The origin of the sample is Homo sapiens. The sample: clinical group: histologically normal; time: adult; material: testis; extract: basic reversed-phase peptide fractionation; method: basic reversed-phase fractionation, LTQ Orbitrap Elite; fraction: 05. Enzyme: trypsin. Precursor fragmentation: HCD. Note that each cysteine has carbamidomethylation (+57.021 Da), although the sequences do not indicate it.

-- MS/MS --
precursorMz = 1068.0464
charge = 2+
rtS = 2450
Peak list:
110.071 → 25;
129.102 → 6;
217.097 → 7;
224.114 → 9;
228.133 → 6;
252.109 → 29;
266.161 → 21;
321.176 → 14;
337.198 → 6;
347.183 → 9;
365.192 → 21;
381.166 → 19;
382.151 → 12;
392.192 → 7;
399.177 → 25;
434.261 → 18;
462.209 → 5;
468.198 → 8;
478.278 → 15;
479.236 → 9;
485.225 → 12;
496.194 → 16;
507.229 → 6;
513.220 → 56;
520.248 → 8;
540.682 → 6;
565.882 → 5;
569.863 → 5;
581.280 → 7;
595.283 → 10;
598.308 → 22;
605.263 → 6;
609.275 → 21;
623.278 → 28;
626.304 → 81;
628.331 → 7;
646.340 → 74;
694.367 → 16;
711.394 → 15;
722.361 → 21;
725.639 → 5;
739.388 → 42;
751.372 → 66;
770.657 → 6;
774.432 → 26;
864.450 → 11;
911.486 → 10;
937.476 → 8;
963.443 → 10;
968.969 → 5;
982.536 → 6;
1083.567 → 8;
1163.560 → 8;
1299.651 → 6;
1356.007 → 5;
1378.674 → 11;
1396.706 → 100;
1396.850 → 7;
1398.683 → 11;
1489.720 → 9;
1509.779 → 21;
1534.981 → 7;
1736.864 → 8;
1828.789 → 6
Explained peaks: 110.071 (immonium H); 129.102 (y1-H2O); 224.114 (internal-NH-CO); 228.133 (internal-NL); 252.109 (internal-NH); 266.161 (internal-HK); 321.176 (y3); 337.198 (internal-AHK); 365.192 (internal-HNL); 381.166 (b3-H2O); 382.151 (b3-NH3); 399.177 (b3); 434.261 (y4); 478.278 (internal-HNLL); 479.236 (internal-NHNL); 485.225 (a4); 496.194 (b4-NH3); 513.220 (b4); 598.308 (a5); 609.275 (b5-NH3); 623.278 (internal-PSETAH); 626.304 (b5); 628.331 (y6-H2O); 646.340 (y6); 711.394 (a6); 722.361 (b6-NH3); 739.388 (b6); 774.432 (y7); 911.486 (y8); 982.536 (y9); 1299.651 (y12); 1396.706 (y13); 1509.779 (y14)
Putative IDs:
* FNHNLLPSETAHKPDLSSK | 99%
Modifications: none | Mass error: -1.2 ppm | Residues the ladder does not order: F1-H3, S8-T10, P14-D15, S17-K19